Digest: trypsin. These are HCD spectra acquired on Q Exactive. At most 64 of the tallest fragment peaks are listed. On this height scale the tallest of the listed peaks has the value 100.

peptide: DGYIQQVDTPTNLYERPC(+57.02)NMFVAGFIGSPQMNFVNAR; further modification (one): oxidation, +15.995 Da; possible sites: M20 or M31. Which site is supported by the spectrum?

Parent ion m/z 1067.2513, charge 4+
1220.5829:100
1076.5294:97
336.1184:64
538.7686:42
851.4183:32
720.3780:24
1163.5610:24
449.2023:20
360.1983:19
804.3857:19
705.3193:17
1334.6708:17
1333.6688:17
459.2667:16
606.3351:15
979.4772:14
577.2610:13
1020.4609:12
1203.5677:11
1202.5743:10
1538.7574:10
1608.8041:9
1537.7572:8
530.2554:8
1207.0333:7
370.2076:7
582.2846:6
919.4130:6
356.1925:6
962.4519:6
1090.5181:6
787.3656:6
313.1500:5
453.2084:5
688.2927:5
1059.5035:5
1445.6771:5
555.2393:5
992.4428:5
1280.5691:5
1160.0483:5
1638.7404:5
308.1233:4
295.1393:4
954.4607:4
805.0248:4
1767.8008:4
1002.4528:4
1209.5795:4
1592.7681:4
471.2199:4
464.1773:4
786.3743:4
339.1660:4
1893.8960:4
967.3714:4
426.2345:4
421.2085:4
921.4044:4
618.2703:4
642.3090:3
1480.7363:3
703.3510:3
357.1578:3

The modification is on M20: DGYIQQVDTPTNLYERPC(+57.02)NM(+15.99)FVAGFIGSPQMNFVNAR. Agreement with y9++ at 538.7686, y9 at 1076.5294 and y11 at 1220.5829 is found for M20 but not for M31.

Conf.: 99%
Peak assignments: y11 at 1220.5829 | y9 at 1076.5294 | b3 at 336.1184 | y9++ at 538.7686 | y7 at 851.4183 | y6 at 720.3780 | y10 at 1163.5610 | b4 at 449.2023 | y3 at 360.1983 | b7 at 804.3857 | b6 at 705.3193 | y12 isotope at 1334.6708 | y12 at 1333.6688 | y4 at 459.2667 | y5 at 606.3351 | y8 at 979.4772 | b5 at 577.2610 | b9 at 1020.4609 | y11-H2O isotope at 1203.5677 | y11-H2O at 1202.5743 | y14 isotope at 1538.7574 | y15 at 1608.8041 | y14 at 1537.7572 | y9-NH3++ at 530.2554 | internal-IQQ at 370.2076 | y10++ at 582.2846 | b8 at 919.4130 | internal-QQV at 356.1925 | y8-NH3 at 962.4519 | b7-NH3 at 787.3656 | internal-PTN at 313.1500 | b6-NH3 at 688.2927 | y9-NH3 at 1059.5035 | b13 at 1445.6771 | a3 at 308.1233 | internal-PTN-H2O at 295.1393 | b9-H2O at 1002.4528 | internal-QQVD at 471.2199 | b7-H2O at 786.3743 | b16 at 1893.8960 | internal-PTNL at 426.2345 | a4 at 421.2085 | internal-PQMNF at 618.2703 | y13 at 1480.7363 | y6-NH3 at 703.3510 | internal-PQM at 357.1578